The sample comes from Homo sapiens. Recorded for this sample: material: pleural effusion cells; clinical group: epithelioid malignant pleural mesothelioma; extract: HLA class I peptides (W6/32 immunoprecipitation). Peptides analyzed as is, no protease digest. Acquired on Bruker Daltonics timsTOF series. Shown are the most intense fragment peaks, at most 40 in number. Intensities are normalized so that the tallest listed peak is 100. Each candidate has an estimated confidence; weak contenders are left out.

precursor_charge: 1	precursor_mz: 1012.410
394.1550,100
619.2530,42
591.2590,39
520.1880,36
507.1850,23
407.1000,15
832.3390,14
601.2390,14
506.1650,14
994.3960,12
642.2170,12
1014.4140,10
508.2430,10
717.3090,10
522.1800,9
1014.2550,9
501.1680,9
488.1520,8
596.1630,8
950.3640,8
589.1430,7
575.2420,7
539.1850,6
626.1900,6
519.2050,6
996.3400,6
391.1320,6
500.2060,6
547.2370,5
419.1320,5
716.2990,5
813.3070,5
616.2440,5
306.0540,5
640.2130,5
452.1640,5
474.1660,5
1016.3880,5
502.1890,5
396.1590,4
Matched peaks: 394.1550 is y3 +PDY, 520.1880 is b4, 619.2530 is b5 +V, 716.2990 is b6 +P, 502.1890 is b4-H2O, 601.2390 is b5-H2O, 994.3960 is prec-H2O
Best candidate: DEQFVPDY
Match confidence: highly likely
Calculated mass: 1011.4185 Da | Share of listed intensity explained: 42% | Bonds covered: 3 of 7 | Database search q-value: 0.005 | Protein match: ETS translocation variant 1 (ETV1, P50549) | Species: Homo sapiens